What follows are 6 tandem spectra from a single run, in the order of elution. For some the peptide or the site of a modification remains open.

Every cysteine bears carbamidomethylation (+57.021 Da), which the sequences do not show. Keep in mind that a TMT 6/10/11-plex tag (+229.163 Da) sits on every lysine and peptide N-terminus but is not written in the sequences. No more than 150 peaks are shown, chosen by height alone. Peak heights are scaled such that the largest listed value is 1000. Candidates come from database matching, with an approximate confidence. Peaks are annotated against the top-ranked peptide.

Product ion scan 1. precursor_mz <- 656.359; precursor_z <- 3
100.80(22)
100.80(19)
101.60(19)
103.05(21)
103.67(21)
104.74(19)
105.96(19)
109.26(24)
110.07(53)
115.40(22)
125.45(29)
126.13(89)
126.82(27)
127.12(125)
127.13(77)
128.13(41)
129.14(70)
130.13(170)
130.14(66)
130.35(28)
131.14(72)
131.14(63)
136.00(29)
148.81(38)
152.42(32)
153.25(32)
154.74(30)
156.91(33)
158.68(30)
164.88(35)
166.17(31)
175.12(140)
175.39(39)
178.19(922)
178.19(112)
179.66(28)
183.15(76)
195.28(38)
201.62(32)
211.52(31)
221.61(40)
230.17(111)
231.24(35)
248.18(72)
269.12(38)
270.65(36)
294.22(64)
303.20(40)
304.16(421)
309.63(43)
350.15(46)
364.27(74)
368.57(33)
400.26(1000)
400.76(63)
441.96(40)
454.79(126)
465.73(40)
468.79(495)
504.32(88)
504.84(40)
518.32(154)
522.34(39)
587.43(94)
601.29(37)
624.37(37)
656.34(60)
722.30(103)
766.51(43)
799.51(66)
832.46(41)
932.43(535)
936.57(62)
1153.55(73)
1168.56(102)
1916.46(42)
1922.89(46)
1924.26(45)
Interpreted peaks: 175.12 y_1 +R, 304.16 y_2 +E, 722.30 y_6, 932.43 y_8 +PI, 1168.56 y_10 +HV, 587.43 b_1 +K, 294.22 b_1²⁺, 799.51 b_3 +PD, 400.26 b_3²⁺, 936.57 b_4 +H, 468.79 b_4²⁺, 518.32 b_5²⁺ +V, 832.46 b_11²⁺, 350.15 internal-PDH, 110.07 imm H, 230.17 cleaved tag, 126.13 reporter, 127.12 reporter, 127.13 reporter, 128.13 reporter, 129.14 reporter, 130.13 reporter, 130.14 reporter, 131.14 reporter, 131.14 reporter, 400.76 b_3²⁺ iso1
Best hit: KPDHVPISSEDER
Confidence: 99%
Calculated monoisotopic mass: 1966.0525 Da; Taxon: Homo sapiens

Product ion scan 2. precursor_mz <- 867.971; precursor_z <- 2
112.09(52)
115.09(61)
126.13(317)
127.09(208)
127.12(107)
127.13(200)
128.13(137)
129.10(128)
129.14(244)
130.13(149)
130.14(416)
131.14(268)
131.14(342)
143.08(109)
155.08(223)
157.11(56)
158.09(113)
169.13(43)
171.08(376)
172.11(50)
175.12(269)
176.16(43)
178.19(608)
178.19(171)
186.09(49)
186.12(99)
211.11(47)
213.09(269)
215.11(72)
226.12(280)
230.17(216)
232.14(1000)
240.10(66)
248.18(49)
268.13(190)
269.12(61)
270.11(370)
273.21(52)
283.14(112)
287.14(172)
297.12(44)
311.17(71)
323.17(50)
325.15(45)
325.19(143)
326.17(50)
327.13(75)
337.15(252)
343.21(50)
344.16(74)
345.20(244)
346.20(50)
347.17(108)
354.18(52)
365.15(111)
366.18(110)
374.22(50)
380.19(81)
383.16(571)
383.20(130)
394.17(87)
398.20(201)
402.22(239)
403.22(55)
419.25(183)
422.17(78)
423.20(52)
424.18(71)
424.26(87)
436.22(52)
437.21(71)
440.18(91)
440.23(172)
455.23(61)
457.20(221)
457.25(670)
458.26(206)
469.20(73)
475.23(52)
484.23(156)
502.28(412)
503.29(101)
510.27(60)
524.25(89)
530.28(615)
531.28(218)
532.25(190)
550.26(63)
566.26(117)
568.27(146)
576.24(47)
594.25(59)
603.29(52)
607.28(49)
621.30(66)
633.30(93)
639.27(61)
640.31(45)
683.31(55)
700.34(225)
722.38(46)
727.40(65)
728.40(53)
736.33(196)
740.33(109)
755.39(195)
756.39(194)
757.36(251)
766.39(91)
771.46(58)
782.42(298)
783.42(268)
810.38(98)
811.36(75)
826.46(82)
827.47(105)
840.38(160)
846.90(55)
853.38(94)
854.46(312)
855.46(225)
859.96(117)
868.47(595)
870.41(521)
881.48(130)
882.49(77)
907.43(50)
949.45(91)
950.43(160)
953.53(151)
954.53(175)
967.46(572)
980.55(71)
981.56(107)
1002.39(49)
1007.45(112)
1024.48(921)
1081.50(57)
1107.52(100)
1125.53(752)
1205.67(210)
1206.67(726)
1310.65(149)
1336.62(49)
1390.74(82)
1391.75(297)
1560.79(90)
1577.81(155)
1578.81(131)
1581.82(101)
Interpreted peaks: 175.12 y_1 +R, 457.25 y_4 +GPQ, 782.42 y_7 +PVE, 881.48 y_8 +V, 980.55 y_9 +V, 1205.67 y_11 +PQ, 1390.74 y_13 +GQ, 345.20 b_1 +D, 402.22 b_2 +G, 530.28 b_3 +Q, 755.39 b_5 +PQ, 854.46 b_6 +V, 953.53 b_7 +V, 157.11 y_1-H2O, 158.09 y_1-NH3, 383.20 y_3-NH3, 440.23 y_4-NH3, 374.22 a_2, 502.28 a_3, 727.40 a_5, 826.46 a_6, 283.14 internal-GQP, 325.19 internal-PQV, 326.17 internal-PVE, 354.18 internal-QPQ, 424.26 internal-PQVV, 112.09 imm R-NH3, 230.17 cleaved tag, 126.13 reporter, 127.12 reporter, 127.13 reporter, 128.13 reporter, 129.14 reporter, 130.13 reporter, 130.14 reporter, 131.14 reporter, 131.14 reporter, 346.20 b_1 iso1, 403.22 b_2 iso1, 458.26 y_4 iso1, 503.29 a_3 iso1, 531.28 b_3 iso1, 728.40 a_5 iso1, 783.42 y_7 iso1, 855.46 b_6 iso1, 882.49 y_8 iso1, 954.53 b_7 iso1
Best hit: DGQPQVVPVEGPQR
Confidence: 99%
Calculated monoisotopic mass: 1733.9263 Da; Taxon: Homo sapiens

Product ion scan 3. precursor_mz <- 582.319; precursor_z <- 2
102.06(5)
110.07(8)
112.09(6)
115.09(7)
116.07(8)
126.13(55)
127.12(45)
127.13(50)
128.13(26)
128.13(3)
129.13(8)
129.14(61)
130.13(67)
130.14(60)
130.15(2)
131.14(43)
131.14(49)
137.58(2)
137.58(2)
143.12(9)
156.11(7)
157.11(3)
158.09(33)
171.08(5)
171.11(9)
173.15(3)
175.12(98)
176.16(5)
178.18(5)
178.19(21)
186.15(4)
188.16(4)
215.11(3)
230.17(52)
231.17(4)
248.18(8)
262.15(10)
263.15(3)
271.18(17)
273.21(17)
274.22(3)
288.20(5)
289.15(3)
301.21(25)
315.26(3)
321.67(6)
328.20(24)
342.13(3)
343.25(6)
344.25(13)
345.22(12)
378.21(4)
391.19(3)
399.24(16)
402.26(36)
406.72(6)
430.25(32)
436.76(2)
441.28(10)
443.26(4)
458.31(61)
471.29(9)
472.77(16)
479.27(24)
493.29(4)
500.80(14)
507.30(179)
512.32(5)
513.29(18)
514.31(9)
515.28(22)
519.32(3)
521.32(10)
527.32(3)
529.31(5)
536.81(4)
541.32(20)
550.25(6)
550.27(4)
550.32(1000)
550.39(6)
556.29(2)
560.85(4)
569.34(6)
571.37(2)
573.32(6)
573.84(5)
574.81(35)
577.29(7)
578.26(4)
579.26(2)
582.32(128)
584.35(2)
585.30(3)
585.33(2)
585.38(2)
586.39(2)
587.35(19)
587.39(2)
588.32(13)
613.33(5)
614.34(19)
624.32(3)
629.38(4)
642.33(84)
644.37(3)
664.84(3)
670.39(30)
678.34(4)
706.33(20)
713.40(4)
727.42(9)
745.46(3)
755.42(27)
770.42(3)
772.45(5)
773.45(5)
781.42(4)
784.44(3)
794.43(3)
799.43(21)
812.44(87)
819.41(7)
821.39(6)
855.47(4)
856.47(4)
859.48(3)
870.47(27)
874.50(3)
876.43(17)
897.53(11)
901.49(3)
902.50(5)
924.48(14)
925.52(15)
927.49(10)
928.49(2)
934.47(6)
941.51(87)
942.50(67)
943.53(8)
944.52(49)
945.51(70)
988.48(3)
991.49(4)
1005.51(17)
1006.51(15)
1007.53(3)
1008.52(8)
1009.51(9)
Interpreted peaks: 175.12 y_1 +R, 288.20 y_2 +L, 345.22 y_3 +G, 458.31 y_4 +L, 587.35 y_5 +E, 301.21 b_1 +A, 430.25 b_2 +E, 577.29 b_3 +M[Oxidation], 706.33 b_4 +E, 819.41 b_5 +L, 876.43 b_6 +G, 157.11 y_1-H2O, 158.09 y_1-NH3, 271.18 y_2-NH3, 328.20 y_3-NH3, 441.28 y_4-NH3, 569.34 y_5-H2O, 670.39 y_6-CH4SO, 799.43 y_7-CH4SO, 513.29 b_3-CH4SO, 642.33 b_4-CH4SO, 755.42 b_5-CH4SO, 812.44 b_6-CH4SO, 925.52 b_7-CH4SO, 273.21 a_1, 402.26 a_2, 678.34 a_4, 550.32 parent-CH4SO²⁺, 573.32 parent-H2O²⁺, 582.32 parent²⁺, 102.06 imm E, 112.09 imm R-NH3, 230.17 cleaved tag, 126.13 reporter, 127.12 reporter, 127.13 reporter, 128.13 reporter, 128.13 reporter, 129.13 reporter, 129.14 reporter, 130.13 reporter, 130.14 reporter, 130.15 reporter, 131.14 reporter, 131.14 reporter, 231.17 cleaved tag iso1
Best hit: AEM[Oxidation]ELGLR
Confidence: 99%
Calculated monoisotopic mass: 1162.6219 Da; Taxon: Homo sapiens

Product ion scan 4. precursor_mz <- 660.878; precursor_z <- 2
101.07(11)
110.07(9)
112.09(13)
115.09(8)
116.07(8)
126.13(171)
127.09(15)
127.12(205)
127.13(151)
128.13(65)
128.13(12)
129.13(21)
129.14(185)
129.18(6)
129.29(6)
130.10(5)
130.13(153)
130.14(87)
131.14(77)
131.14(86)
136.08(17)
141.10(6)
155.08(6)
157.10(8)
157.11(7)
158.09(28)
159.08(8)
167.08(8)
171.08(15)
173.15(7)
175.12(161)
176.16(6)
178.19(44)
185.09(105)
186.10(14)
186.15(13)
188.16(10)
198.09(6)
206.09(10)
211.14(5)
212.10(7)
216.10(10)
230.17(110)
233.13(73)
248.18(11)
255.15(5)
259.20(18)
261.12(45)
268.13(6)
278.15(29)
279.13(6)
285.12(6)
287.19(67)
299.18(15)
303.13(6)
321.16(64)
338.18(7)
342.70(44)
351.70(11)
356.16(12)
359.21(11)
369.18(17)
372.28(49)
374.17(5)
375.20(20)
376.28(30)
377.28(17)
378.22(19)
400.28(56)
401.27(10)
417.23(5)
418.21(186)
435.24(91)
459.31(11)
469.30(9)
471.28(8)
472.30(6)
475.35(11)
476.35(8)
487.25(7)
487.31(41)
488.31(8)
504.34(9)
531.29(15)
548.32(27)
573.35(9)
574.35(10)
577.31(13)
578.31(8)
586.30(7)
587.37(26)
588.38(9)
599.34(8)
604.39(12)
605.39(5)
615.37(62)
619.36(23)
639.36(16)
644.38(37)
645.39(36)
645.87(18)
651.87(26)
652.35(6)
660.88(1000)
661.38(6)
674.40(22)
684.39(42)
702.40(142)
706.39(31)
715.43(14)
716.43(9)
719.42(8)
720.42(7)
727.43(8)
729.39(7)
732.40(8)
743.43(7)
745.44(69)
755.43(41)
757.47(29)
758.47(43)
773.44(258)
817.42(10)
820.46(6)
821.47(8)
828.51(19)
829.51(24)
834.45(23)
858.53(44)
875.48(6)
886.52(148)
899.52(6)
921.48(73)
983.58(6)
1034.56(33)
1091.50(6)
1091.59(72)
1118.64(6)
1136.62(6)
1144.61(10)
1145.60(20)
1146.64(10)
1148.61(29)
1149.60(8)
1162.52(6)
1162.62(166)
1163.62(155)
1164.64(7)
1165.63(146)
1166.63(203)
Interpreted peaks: 175.12 y_1 +R, 338.18 y_2 +Y, 435.24 y_3 +P, 548.32 y_4 +L, 619.36 y_5 +A, 706.39 y_6 +S, 834.45 y_7 +Q, 921.48 y_8 +S, 1034.56 y_9 +L, 287.19 b_1 +G, 400.28 b_2 +L, 487.31 b_3 +S, 615.37 b_4 +Q, 702.40 b_5 +S, 773.44 b_6 +A, 886.52 b_7 +L, 983.58 b_8 +P, 1146.64 b_9 +Y, 157.11 y_1-H2O, 158.09 y_1-NH3, 321.16 y_2-NH3, 417.23 y_3-H2O, 418.21 y_3-NH3, 531.29 y_4-NH3, 817.42 y_7-NH3, 469.30 b_3-H2O, 684.39 b_5-H2O, 755.43 b_6-H2O, 259.20 a_1, 372.28 a_2, 459.31 a_3, 587.37 a_4, 674.40 a_5, 745.44 a_6, 858.53 a_7, 1118.64 a_9, 651.87 parent-H2O²⁺, 660.88 parent²⁺, 159.08 internal-SA, 198.09 internal-SQ-H2O, 211.14 internal-LP, 216.10 internal-SQ, 233.13 internal-PY-CO, 261.12 internal-PY, 285.12 internal-SQS-H2O, 303.13 internal-SQS, 374.17 internal-SQSA, 101.07 imm Q, 112.09 imm R-NH3, 136.08 imm Y, 230.17 cleaved tag, 126.13 reporter, 127.12 reporter, 127.13 reporter, 128.13 reporter, 128.13 reporter, 129.13 reporter, 129.14 reporter, 130.13 reporter, 130.14 reporter, 131.14 reporter, 131.14 reporter, 588.38 a_4 iso1, 661.38 parent²⁺ iso1
Best hit: GLSQSALPYR
Confidence: 99%
Calculated monoisotopic mass: 1319.7400 Da; Taxon: Homo sapiens

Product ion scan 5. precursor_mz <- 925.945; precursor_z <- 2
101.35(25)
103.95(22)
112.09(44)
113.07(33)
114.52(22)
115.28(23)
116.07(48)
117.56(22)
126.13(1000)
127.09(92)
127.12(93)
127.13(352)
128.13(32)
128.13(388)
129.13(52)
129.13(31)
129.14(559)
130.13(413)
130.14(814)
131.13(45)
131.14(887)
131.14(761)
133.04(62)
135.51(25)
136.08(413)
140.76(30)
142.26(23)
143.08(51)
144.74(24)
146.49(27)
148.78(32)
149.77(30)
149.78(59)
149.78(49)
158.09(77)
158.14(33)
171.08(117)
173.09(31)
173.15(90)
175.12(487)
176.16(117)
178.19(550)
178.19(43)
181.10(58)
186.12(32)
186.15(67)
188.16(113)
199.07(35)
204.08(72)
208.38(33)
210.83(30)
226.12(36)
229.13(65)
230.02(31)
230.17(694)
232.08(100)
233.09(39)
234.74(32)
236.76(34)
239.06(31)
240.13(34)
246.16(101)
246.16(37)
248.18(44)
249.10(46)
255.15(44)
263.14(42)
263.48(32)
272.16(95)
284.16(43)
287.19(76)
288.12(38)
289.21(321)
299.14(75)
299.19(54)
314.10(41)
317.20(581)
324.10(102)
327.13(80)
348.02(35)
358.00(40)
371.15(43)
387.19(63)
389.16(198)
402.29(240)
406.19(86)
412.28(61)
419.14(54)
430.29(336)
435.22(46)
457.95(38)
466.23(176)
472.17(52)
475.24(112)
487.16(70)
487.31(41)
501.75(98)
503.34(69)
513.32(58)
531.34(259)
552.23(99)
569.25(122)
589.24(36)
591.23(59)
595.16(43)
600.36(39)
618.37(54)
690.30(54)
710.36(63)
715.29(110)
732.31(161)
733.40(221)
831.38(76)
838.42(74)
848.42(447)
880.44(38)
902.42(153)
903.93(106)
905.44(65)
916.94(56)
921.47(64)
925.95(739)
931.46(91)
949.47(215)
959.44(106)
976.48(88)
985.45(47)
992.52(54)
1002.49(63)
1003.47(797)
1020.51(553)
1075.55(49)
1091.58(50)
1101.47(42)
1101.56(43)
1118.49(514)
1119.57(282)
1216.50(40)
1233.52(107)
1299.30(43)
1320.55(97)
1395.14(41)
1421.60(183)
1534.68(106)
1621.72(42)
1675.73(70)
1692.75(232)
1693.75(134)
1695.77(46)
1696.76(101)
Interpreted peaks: 175.12 y_1 +R, 246.16 y_2 +A, 406.19 y_3 +C, 569.25 y_4 +Y, 732.31 y_5 +Y, 831.38 y_6 +V, 902.42 y_7 +A, 1118.49 y_9 +ES, 1233.52 y_10 +D, 1320.55 y_11 +S, 1421.60 y_12 +T, 1534.68 y_13 +L, 317.20 b_1 +S, 430.29 b_2 +L, 531.34 b_3 +T, 618.37 b_4 +S, 733.40 b_5 +D, 949.47 b_7 +ES, 1020.51 b_8 +A, 1119.57 b_9 +V, 158.09 y_1-NH3, 229.13 y_2-NH3, 389.16 y_3-NH3, 552.23 y_4-NH3, 715.29 y_5-NH3, 1101.47 y_9-NH3, 1216.50 y_10-NH3, 412.28 b_2-H2O, 513.32 b_3-H2O, 600.36 b_4-H2O, 931.46 b_7-H2O, 1002.49 b_8-H2O, 1101.56 b_9-H2O, 289.21 a_1, 402.29 a_2, 503.34 a_3, 921.47 a_7, 992.52 a_8, 1091.58 a_9, 916.94 parent-H2O²⁺, 925.95 parent²⁺, 204.08 internal-CA-CO, 232.08 internal-CA, 263.14 internal-VY, 288.12 internal-ESA, 299.14 internal-YY-CO, 324.10 internal-YC, 327.13 internal-YY, 387.19 internal-ESAV, 419.14 internal-SDES, 487.16 internal-YYC, 112.09 imm R-NH3, 133.04 imm C(cam), 136.08 imm Y, 230.17 cleaved tag, 126.13 reporter, 127.12 reporter, 127.13 reporter, 128.13 reporter, 128.13 reporter, 129.13 reporter, 129.13 reporter, 129.14 reporter, 130.13 reporter, 130.14 reporter, 131.13 reporter, 131.14 reporter, 131.14 reporter
Best hit: SLTSDESAVYYCAR
Confidence: 60%
Lower-ranked matches: SLTSEDSAVYYCAR [15%]; something unlisted [25%]
The peaks leave doubt about the order of one residue pair.

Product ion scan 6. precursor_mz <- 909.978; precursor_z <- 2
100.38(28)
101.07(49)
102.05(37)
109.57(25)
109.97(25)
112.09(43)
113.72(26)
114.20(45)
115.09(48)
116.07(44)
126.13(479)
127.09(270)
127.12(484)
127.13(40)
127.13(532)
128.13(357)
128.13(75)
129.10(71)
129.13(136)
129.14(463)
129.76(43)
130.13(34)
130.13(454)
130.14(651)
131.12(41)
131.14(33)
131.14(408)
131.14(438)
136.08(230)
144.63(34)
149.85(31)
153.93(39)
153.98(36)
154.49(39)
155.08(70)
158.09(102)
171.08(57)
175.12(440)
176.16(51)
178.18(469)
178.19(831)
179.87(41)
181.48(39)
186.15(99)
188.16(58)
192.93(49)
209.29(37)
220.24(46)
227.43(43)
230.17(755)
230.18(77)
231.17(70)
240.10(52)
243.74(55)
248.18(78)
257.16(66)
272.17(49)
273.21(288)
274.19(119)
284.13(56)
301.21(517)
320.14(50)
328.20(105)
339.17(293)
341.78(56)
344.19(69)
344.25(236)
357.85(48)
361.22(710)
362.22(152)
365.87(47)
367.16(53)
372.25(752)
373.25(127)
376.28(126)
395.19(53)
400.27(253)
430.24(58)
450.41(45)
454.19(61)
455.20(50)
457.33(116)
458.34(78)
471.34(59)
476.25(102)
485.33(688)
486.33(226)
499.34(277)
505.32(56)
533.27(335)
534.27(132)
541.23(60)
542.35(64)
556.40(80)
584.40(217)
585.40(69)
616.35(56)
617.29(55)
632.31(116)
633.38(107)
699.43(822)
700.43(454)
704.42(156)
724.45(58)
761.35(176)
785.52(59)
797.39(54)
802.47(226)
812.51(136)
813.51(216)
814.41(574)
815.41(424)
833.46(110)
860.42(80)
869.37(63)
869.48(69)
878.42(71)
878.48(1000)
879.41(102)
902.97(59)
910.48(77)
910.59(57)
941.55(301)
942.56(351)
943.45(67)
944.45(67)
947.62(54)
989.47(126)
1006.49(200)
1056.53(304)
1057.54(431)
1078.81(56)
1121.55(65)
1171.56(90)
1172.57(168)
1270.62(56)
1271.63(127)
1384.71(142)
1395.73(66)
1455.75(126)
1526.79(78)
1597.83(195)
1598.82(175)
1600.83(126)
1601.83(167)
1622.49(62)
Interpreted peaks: 175.12 y_1 +R, 274.19 y_2 +V, 361.22 y_3 +S, 476.25 y_4 +D, 301.21 b_1 +A, 372.25 b_2 +A, 485.33 b_3 +L, 584.40 b_4 +V, 699.43 b_5 +D, 812.51 b_6 +L, 941.55 b_7 +E, 158.09 y_1-NH3, 257.16 y_2-NH3, 344.19 y_3-NH3, 814.41 y_8-CH4SO, 943.45 y_9-CH4SO, 1056.53 y_10-CH4SO, 1171.56 y_11-CH4SO, 1270.62 y_12-CH4SO, 273.21 a_1, 344.25 a_2, 457.33 a_3, 556.40 a_4, 284.13 internal-EPG, 102.05 imm E, 112.09 imm R-NH3, 230.17 cleaved tag, 126.13 reporter, 127.12 reporter, 127.13 reporter, 127.13 reporter, 128.13 reporter, 128.13 reporter, 129.13 reporter, 129.14 reporter, 130.13 reporter, 130.13 reporter, 130.14 reporter, 131.14 reporter, 131.14 reporter, 131.14 reporter, 231.17 cleaved tag iso1, 362.22 y_3 iso1, 373.25 b_2 iso1, 486.33 b_3 iso1, 585.40 b_4 iso1, 700.43 b_5 iso1, 815.41 y_8-CH4SO iso1, 942.56 b_7 iso1, 944.45 y_9-CH4SO iso1
Best hit: AALVDLEPGTM[Oxidation]DSVR
Confidence: 98%
Calculated monoisotopic mass: 1817.9396 Da; Taxon: Homo sapiens

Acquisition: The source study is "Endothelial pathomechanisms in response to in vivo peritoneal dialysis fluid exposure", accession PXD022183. Species: Homo sapiens. Proteolysis was carried out with trypsin. Instrument: Q Exactive, HCD.